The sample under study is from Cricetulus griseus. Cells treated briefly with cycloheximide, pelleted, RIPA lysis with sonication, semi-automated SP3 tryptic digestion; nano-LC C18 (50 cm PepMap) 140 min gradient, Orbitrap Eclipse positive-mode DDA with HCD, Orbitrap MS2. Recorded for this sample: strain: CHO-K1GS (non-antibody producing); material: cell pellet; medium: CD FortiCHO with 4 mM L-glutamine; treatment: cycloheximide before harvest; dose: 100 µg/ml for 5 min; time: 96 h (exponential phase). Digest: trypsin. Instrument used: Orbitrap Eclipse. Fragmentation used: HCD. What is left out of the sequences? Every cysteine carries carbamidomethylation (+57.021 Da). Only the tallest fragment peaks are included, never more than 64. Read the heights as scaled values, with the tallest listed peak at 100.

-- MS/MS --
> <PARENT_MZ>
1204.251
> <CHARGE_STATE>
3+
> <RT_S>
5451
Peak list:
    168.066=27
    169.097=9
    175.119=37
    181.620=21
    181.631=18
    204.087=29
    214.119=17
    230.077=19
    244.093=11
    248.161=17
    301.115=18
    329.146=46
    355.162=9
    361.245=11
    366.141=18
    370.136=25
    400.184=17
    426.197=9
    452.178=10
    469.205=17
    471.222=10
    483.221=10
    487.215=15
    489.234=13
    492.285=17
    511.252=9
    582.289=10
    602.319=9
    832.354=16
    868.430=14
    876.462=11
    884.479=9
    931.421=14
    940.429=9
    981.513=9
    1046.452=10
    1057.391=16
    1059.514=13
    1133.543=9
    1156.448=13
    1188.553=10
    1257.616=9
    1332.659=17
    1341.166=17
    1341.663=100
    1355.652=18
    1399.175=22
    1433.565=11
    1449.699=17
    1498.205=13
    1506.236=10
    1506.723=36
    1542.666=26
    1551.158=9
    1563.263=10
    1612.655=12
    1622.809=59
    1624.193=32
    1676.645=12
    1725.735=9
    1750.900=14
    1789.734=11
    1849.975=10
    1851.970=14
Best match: VNDASINTDPATSASAMDVKPAVSSAEINFDMLTK
Probability: 90%
Calculated mass: 3609.7178 Da | Share of listed intensity explained: 31% | Neutral mass: 3609.731 Da | Order taken from the database: V1-N2, I6-D9, P10-D18, P21-V23, S24-E27, N29-D31, T34-K35
Fragment assignments: 214.119 -> b2, 248.161 -> y2, 301.115 -> internal-NDA, 329.146 -> b3, 361.245 -> y3, 400.184 -> b4, 469.205 -> b5-H2O, 487.215 -> b5, 492.285 -> y4, 582.289 -> b6-H2O, 868.430 -> y7, 981.513 -> y8, 1332.659 -> y26-NH3++, 1341.166 -> y26++, 1355.652 -> y12, 1622.809 -> y15, 1750.900 -> y16, 1849.975 -> y17